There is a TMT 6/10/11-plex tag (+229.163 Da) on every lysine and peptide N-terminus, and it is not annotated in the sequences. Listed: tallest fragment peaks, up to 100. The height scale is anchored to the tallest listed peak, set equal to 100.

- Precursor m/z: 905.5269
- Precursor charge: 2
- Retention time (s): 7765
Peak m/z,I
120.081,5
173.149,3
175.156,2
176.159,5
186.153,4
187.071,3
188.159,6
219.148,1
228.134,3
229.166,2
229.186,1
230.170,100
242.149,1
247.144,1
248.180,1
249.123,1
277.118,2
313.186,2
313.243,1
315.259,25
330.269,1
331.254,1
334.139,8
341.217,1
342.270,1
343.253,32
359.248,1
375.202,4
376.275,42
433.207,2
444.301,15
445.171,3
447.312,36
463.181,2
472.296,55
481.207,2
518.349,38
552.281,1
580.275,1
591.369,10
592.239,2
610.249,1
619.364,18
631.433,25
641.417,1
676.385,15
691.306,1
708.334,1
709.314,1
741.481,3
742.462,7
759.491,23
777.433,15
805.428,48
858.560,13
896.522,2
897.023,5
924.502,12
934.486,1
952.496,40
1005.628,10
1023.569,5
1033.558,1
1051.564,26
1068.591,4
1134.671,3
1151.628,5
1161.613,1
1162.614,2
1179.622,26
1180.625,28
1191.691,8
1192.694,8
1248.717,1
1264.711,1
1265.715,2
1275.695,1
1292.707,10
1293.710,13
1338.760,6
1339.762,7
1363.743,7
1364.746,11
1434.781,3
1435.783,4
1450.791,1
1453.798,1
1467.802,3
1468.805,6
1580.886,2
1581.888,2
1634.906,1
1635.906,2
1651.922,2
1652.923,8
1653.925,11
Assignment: LEFGEFVQLAAK, very strong, 99%
Modified residues: only the fixed ones
Molecular formula: C80[13C]8H138N16[15N]2O22
Calculated mass: 1809.0442 Da
Intensity explained: 90%
Bond coverage: 11 of 11
From protein: Troponin C, isoform 3 (TpnC73F, P47949)
Position in protein: 67-78
Precursor neutral mass: 1809.039 Da
Assignments: 120.081 (F immonium), 187.071 (GE internal), 219.148 (FV-CO internal), 228.134 (VQ internal), 230.170 (cleaved tag), 242.149 (QL internal), 247.144 (FV internal), 249.123 (EF-CO internal), 277.118 (EF internal), 313.186 (QLA internal), 315.259 (a1), 334.139 (EFG internal), 341.217 (VQL internal), 343.253 (b1), 359.248 (y1-NH3), 375.202 (FVQ internal), 376.275 (y1), 433.207 (GEFV internal), 444.301 (a2), 447.312 (y2), 463.181 (EFGE internal), 472.296 (b2), 481.207 (FGEF internal), 518.349 (y3), 591.369 (a3), 619.364 (b3), 631.433 (y4), 676.385 (b4), 742.462 (y5-NH3), 759.491 (y5), 777.433 (a5), 805.428 (b5), 858.560 (y6), 896.522 (precursor-H2O++), 897.023 (precursor-NH3++), 924.502 (a6), 934.486 (b6-H2O), 952.496 (b6), 1005.628 (y7), 1023.569 (a7), 1033.558 (b7-H2O), 1051.564 (b7), 1134.671 (y8), 1151.628 (a8), 1161.613 (b8-H2O), 1162.614 (b8-H2O 13C), 1179.622 (b8), 1180.625 (b8 13C), 1191.691 (y9), 1192.694 (y9 13C), 1264.711 (a9), 1265.715 (a9 13C), 1292.707 (b9), 1293.710 (b9 13C), 1338.760 (y10), 1339.762 (y10 13C), 1363.743 (b10), 1364.746 (b10 13C), 1434.781 (b11), 1435.783 (b11 13C), 1467.802 (y11)

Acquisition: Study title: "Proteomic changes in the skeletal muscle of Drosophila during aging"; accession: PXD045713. The sample was prepared from Drosophila melanogaster. Conditions of this sample: run type: fraction series; strain: w1118; material: thorax (skeletal muscle), male; mixed conditions: age 1 week and 8 weeks; fraction: 3. Enzymatic digestion was performed using trypsin. Fragmentation was carried out by HCD, with Orbitrap Fusion as the instrument.